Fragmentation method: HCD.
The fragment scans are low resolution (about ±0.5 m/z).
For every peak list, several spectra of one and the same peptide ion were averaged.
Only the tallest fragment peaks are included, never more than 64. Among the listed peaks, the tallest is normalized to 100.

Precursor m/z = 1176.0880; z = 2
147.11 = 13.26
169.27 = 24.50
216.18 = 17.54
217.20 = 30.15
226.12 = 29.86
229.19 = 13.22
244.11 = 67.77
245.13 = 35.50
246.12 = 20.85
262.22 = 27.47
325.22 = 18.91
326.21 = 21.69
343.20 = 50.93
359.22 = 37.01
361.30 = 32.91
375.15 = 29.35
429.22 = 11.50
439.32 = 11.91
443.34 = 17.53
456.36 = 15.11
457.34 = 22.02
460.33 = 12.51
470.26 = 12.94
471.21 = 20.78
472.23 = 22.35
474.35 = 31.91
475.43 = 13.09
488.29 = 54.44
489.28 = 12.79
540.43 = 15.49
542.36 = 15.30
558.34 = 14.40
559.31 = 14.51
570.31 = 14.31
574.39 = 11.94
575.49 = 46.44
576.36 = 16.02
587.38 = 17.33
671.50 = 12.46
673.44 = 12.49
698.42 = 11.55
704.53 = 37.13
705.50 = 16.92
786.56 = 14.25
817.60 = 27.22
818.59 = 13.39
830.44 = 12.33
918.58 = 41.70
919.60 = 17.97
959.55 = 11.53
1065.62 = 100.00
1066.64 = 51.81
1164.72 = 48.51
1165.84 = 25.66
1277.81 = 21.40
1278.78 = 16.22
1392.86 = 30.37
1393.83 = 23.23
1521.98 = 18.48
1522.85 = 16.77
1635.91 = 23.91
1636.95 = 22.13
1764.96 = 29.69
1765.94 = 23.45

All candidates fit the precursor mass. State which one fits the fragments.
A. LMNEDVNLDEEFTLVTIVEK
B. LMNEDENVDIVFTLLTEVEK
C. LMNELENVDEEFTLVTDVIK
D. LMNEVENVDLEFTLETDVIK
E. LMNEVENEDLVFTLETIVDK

Chosen: E (LMNEVENEDLVFTLETIVDK). Matched b and y ions stand at 5 for A, 5 for B, 8 for C, 16 for D and 21 for E.

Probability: 99%
What each peak is:
* 1065.62 = y9
* 488.29 = b4
* 1066.64 = y9 M+1
* 1164.72 = y10
* 575.49 = y5
* 918.58 = y8
* 704.53 = y6
* 359.22 = b3
* 361.30 = y3
* 474.35 = y4
* 1392.86 = y12
* 217.20 = a2
* 1764.96 = y15
* 262.22 = y2
* 817.60 = y7
* 1165.84 = y10 M+1
* 1635.91 = y14
* 1765.94 = y15 M+1
* 1393.83 = y12 M+1
* 1636.95 = y14 M+1
* 457.34 = y4-17
* 1277.81 = y11
* 471.21 = b4-17
* 1521.98 = y13
* 919.60 = y8 M+1
* 587.38 = b5
* 705.50 = y6 M+1
* 1522.85 = y13 M+1
* 1278.78 = y11 M+1
* 576.36 = y5 M+1
* 456.36 = y4-18
* 559.31 = a5
* 558.34 = y5-17
* 570.31 = b5-17
* 147.11 = y1
* 475.43 = y4 M+1
* 470.26 = b4-18
* 489.28 = b4 M+1
* 460.33 = a4
* 830.44 = b7
* 698.42 = b6-18
* 959.55 = b8